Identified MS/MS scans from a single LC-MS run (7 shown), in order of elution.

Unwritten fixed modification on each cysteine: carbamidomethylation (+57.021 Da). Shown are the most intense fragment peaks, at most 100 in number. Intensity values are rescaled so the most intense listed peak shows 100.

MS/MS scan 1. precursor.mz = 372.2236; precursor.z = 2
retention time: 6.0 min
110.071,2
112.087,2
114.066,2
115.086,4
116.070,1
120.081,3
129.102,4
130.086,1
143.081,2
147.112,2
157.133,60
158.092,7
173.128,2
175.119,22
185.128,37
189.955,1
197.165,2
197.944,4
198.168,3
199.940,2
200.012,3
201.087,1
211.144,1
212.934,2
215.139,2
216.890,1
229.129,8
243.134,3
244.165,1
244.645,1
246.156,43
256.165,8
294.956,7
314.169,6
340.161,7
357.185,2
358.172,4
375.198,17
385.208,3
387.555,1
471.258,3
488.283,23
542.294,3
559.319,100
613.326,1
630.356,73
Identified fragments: y1 +R (175.119); y2 +A (246.156); y3 +E (375.198); y4 +L (488.283); y4²⁺ (244.645); y5 +A (559.319); y6 +A (630.356); b2 +LA (185.128); b3 +A (256.165); y1-NH3 (158.092); y2-NH3 (229.129); y3-H2O (357.185); y3-NH3 (358.172); y4-NH3 (471.258); y5-NH3 (542.294); y6-NH3 (613.326); a2 (157.133); int AA-CO (115.086); int AA (143.081); int EA (201.087); int LE-CO (215.139); int LE (243.134); int ALE (314.169); int AALE (385.208); immonium R-NH3 (112.087)
Likeliest peptide: LAALEAR
Chance of being right: 0.85
Alternatives: IAALEAR, 0.10
These differ only by I and L, which have the same mass.
Theoretical neutral mass: 742.4337 Da

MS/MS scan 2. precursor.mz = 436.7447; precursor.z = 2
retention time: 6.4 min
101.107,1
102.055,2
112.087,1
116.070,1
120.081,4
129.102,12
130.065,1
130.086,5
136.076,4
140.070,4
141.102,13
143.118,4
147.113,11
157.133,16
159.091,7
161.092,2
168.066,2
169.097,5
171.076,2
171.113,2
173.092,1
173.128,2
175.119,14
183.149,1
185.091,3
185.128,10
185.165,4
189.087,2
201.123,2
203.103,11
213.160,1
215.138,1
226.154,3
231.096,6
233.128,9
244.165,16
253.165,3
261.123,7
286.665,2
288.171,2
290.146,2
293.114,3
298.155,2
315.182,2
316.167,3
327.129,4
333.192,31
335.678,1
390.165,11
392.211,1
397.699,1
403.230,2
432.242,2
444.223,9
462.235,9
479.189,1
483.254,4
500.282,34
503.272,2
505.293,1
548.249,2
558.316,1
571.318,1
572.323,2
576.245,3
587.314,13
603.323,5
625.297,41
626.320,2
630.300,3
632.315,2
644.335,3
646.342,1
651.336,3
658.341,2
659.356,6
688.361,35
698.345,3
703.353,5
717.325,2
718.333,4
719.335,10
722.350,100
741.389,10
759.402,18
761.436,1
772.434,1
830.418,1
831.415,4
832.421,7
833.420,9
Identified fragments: y1 +R (175.119); y2 +D (290.146); y3 +L (403.230); y4 +P (500.282); y5 +S (587.314); y6 +T (688.361); y7 +A (759.402); b2 +LA (185.128); y4-NH3 (483.254); y6-H2O²⁺ (335.678); y7-H2O (741.389); a2 (157.133); immonium R-NH3 (112.087)
Likeliest peptide: LATSPLDR
Chance of being right: 0.99
Theoretical neutral mass: 871.4763 Da

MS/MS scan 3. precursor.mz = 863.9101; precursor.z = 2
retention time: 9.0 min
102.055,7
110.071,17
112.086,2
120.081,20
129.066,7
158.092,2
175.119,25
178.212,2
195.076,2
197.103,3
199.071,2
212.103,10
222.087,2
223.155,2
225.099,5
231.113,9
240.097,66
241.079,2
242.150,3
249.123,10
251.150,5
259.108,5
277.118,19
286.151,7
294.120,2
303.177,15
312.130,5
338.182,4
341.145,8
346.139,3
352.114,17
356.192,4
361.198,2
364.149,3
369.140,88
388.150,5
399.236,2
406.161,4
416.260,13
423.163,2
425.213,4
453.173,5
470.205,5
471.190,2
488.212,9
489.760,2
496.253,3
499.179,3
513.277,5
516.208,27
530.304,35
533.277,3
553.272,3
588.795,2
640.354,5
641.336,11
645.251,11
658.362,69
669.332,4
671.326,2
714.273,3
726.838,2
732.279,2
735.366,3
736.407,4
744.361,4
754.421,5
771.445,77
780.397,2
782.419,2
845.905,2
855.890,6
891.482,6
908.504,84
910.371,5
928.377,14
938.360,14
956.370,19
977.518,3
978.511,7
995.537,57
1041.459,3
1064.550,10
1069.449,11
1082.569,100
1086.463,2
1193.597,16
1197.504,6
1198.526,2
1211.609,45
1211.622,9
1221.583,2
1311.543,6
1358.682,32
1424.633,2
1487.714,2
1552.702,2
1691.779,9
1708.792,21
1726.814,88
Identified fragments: y1 +R (175.119); y2 +Q (303.177); y3 +L (416.260); y4 +N (530.304); y5 +Q (658.362); y6 +L (771.445); y7 +H (908.504); y8 +S (995.537); y9 +S (1082.569); y10 +E (1211.609); y11 +F (1358.682); y12 +E (1487.714); y12²⁺ (744.361); b2 +[Gln->pyro-Glu]-QQ (240.097); b3 +E (369.140); b4 +F (516.208); b5 +E (645.251); b6 +S (732.279); b8 +SH (956.370); b9 +L (1069.449); b10 +Q (1197.504); b11 +N (1311.543); b12 +L (1424.633); b13 +Q (1552.702); y1-NH3 (158.092); y2-NH3 (286.151); y3-NH3 (399.236); y4-NH3 (513.277); y5-NH3 (641.336); y6-NH3 (754.421); y7-NH3 (891.482); y8-H2O (977.518); y8-NH3 (978.511); y8-NH3²⁺ (489.760); y9-H2O (1064.550); y9-NH3²⁺ (533.277); y10-H2O (1193.597); y11-NH3²⁺ (671.326); y12-H2O²⁺ (735.366); b2-H2O (222.087); b3-NH3 (352.114); b4-NH3 (499.179); b6-H2O (714.273); b8-H2O (938.360); a2 (212.103); a3 (341.145); a4 (488.212); a8 (928.377); a9 (1041.459); precursor (1726.814); int SH-CO (197.103); int HL-CO (223.155); int SH (225.099); int LQ (242.150); int EF-CO (249.123); int HL (251.150); int EF-H2O (259.108); int EF (277.118); int SSH-H2O (294.120); int SSH (312.130); int SHL (338.182); int FES-H2O (346.139); int LQN (356.192); int FES (364.149); int EFE-H2O (388.150); int EFE (406.161); int SSHL (425.213); immonium E (102.055); immonium H (110.071); immonium R-NH3 (112.086); immonium F (120.081)
Likeliest peptide: [Gln->pyro-Glu]-QQEFESSHLQNLQR
Chance of being right: 0.99
Theoretical neutral mass: 1725.8071 Da

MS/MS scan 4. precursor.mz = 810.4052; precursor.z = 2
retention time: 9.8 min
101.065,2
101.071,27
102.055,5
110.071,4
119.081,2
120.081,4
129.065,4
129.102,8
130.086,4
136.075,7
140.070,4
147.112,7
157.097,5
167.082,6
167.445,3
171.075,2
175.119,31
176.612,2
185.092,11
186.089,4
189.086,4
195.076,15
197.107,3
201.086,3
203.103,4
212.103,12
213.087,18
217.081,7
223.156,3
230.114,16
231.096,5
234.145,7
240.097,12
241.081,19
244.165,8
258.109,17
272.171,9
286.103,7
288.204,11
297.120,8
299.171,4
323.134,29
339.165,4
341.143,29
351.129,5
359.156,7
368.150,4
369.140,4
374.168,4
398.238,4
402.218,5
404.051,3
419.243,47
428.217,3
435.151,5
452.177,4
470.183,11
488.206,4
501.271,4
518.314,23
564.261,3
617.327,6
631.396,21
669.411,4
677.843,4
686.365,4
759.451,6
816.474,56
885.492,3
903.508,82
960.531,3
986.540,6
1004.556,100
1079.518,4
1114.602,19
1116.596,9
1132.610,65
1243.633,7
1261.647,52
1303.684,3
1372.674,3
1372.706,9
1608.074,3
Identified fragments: y1 +R (175.119); y2 +L (288.204); y3 +M (419.243); y4 +V (518.314); y5 +L (631.396); y6 +Q (759.451); y7 +G (816.474); y8 +S (903.508); y9 +T (1004.556); y10 +Q (1132.610); y11 +E (1261.647); b2 +ET (231.096); b3 +Q (359.156); b4 +E (488.206); y3-NH3 (402.218); y8-H2O (885.492); y9-H2O (986.540); y10-H2O (1114.602); y11-H2O (1243.633); y12-NH3 (1372.674); y12-H2O²⁺ (686.365); b2-H2O (213.087); b3-H2O (341.143); b4-H2O (470.183); a1 (102.055); a2 (203.103); int TS-H2O (171.075); int GQ (186.089); int TS (189.086); int TQ-H2O (212.103); int TQ (230.114); int QE-H2O (240.097); int QE (258.109); int GQL (299.171); int QTSG (374.168); int GQLV (398.238); immonium Q (101.071)
Likeliest peptide: ETQEQTSGQLVMLR
Chance of being right: 0.99
Theoretical neutral mass: 1618.7985 Da

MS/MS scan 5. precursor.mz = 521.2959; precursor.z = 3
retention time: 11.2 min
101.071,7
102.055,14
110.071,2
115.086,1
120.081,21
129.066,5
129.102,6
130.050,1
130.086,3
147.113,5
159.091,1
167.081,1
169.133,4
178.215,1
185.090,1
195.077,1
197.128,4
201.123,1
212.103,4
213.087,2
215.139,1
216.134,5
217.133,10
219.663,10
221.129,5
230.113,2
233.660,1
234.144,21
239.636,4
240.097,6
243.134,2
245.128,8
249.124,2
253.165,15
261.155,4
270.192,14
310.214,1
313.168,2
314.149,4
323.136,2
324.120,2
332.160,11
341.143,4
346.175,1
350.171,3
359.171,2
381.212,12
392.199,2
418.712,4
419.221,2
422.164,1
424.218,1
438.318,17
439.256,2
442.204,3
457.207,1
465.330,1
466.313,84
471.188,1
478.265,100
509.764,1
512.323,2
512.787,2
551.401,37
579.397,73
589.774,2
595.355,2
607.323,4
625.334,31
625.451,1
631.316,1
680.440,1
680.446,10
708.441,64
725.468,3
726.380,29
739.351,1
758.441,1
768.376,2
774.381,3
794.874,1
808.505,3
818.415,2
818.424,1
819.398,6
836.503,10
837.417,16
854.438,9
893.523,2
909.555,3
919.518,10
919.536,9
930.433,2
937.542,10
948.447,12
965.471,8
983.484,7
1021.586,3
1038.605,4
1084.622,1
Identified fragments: y1 +K (147.113); y2 +S (234.144); y3 +F (381.212); y4 +P (478.265); y4²⁺ (239.636); y5 +F (625.334); y5²⁺ (313.168); y6 +T (726.380); y7 +Q (854.438); y8 +E (983.484); b2 +IR (270.192); b4 +PV (466.313); b4²⁺ (233.660); b5 +I (579.397); b6 +E (708.441); b7 +Q (836.503); b8 +T (937.542); b9 +F (1084.622); y1-H2O (129.102); y1-NH3 (130.086); y2-H2O (216.134); y5-H2O (607.323); y7-NH3 (837.417); y8-H2O (965.471); b2-NH3 (253.165); b8-H2O (919.536); a4 (438.318); a5 (551.401); a6 (680.446); a7 (808.505); a8 (909.555); int PV-CO (169.133); int PV (197.128); int QT-H2O (212.103); int IE-CO (215.139); int FP-CO (217.133); int TF-CO (221.129); int QT (230.113); int IE (243.134); int FP (245.128); int TF (249.124); int PVI (310.214); int PFS-H2O (314.149); int PFS (332.160); int TFP (346.175); int FPF (392.199); int PVIE (439.256); immonium Q (101.071); immonium E (102.055); immonium F (120.081)
Likeliest peptide: IRPVIEQTFPFSK
Chance of being right: 0.99
Theoretical neutral mass: 1560.8664 Da

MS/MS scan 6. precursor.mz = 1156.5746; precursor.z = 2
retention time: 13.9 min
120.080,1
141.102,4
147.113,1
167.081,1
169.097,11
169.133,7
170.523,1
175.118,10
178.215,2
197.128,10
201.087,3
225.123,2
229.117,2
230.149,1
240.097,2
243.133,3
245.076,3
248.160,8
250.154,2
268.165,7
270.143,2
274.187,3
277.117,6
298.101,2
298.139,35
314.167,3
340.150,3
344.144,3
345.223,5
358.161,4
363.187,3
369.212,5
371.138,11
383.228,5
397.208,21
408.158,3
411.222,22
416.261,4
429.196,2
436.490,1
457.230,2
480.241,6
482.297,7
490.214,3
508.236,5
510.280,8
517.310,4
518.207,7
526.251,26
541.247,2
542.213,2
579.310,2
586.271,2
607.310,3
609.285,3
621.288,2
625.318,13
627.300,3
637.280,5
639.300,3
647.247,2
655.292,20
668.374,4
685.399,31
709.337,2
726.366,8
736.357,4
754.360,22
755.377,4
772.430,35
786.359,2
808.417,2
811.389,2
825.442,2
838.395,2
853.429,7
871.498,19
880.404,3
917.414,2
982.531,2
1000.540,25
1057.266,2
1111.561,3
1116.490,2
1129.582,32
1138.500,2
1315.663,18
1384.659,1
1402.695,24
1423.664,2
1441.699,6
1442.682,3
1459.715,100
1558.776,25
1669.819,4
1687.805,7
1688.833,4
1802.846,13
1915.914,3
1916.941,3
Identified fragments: y1 +R (175.118); y2 +V (274.187); y3 +A (345.223); y4 +A (416.261); y5 +T (517.310); y7 +PA (685.399); y8 +S (772.430); y9 +V (871.498); y10 +E (1000.540); y11 +E (1129.582); y12 +W (1315.663); y13 +S (1402.695); y14 +G (1459.715); y15 +V (1558.776); y17 +DE (1802.846); b2 +VP (197.128); b3 +A (268.165); b4 +E (397.208); b6 +LD (625.318); b7 +E (754.360); b8 +V (853.429); y7-NH3 (668.374); y10-H2O (982.531); y14-H2O (1441.699); y14-NH3 (1442.682); y16-H2O (1669.819); b3-H2O (250.154); b6-H2O (607.310); b7-H2O (736.357); a2 (169.133); a4 (369.212); a7 (726.366); int PA-CO (141.102); int PA (169.097); int AE (201.087); int EL-H2O (225.123); int LD (229.117); int EL (243.133); int DE (245.076); int PAT (270.143); int PAE (298.139); int ELD-H2O (340.150); int DEV (344.144); int ELD (358.161); int PAEL (411.222); int AELD (429.196); int LDEV (457.230); int PAELD (526.251); int PAELDE (655.292)
Likeliest peptide: VPAELDEVGSWEEVSPATAAVR
Chance of being right: 0.99
Theoretical neutral mass: 2311.1332 Da

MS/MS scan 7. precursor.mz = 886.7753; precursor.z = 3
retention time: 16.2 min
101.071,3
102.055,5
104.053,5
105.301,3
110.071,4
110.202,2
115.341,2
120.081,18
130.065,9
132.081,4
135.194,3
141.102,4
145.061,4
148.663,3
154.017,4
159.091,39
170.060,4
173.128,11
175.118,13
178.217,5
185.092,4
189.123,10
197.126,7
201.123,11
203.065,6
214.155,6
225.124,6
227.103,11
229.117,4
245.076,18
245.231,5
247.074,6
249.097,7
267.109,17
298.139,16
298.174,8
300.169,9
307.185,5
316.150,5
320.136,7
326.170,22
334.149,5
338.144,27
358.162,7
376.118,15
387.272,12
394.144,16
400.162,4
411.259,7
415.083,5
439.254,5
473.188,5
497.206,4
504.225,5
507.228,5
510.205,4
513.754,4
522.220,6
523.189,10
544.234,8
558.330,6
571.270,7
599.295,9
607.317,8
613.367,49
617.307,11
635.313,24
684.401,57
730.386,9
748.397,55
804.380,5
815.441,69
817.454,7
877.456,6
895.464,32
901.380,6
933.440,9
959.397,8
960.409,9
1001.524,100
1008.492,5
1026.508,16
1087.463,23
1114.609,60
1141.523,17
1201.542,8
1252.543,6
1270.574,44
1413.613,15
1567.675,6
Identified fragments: y1 +R (175.118); y3 +VI (387.272); y5 +PE (613.367); y5²⁺ (307.185); y6 +A (684.401); y7 +M (815.441); y8 +W (1001.524); y9 +L (1114.609); b8 (959.397); b9 +Q (1087.463); b9²⁺ (544.234); b4-H2O (400.162); b13-H2O (1413.613); int SG (145.061); int LS-CO (173.128); int LS (201.123); int PE (227.103); int EV (229.117); int APE (298.139); int LW (300.169); int PEV (326.170); int PEVI (439.254); immonium Q (101.071); immonium E (102.055); immonium M (104.053); immonium H (110.071); immonium F (120.081); immonium W (159.091); b8 iso1 (960.409)
Likeliest peptide: WSGSHQFEQLSGSILWMAPEVIR
Chance of being right: 0.90
Theoretical neutral mass: 2657.3060 Da

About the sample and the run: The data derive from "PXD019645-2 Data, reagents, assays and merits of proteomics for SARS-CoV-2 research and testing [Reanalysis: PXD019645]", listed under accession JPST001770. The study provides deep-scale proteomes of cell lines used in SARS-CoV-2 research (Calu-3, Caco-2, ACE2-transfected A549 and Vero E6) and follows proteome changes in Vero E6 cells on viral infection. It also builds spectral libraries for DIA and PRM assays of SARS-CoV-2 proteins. Digest: trypsin. The measurements were made on Orbitrap Fusion Lumos.